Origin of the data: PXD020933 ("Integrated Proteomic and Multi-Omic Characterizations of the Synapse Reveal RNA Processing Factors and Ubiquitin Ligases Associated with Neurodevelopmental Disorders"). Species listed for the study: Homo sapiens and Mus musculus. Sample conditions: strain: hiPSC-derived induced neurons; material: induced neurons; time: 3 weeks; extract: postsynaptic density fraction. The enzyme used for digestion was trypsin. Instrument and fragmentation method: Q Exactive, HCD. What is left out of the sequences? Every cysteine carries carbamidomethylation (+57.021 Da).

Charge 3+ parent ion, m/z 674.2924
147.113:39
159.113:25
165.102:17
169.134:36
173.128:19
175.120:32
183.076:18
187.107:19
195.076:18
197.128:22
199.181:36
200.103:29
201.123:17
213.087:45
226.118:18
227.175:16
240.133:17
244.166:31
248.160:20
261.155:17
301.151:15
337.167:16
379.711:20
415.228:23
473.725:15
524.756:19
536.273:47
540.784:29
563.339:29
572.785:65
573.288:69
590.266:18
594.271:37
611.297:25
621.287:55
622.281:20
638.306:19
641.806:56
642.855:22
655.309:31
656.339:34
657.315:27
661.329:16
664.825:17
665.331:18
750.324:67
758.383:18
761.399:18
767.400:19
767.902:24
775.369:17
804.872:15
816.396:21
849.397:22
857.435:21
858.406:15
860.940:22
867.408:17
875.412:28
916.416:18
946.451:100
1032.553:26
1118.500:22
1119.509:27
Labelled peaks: y1 +K at 147.113, y2 +N at 261.155, y7 at 750.324, y8 +V at 849.397, y9 +P at 946.451, y9(2+) at 473.725, b5 at 621.287, b2-17 at 240.133
Putative peptide: QKFCGM[Oxidation]FCPVEGSSENK (0.90)
Share of listed intensity explained: 19%
Source protein: Dihydropyrimidinase-related protein 2 (Dpysl2, A0AAQ4VMY7)
Residues: 32-48
Taxon: Mus musculus
Neutral mass: 2019.855 Da
Order not shown by the fragments: Q1-G5, M6-C8, E11-E15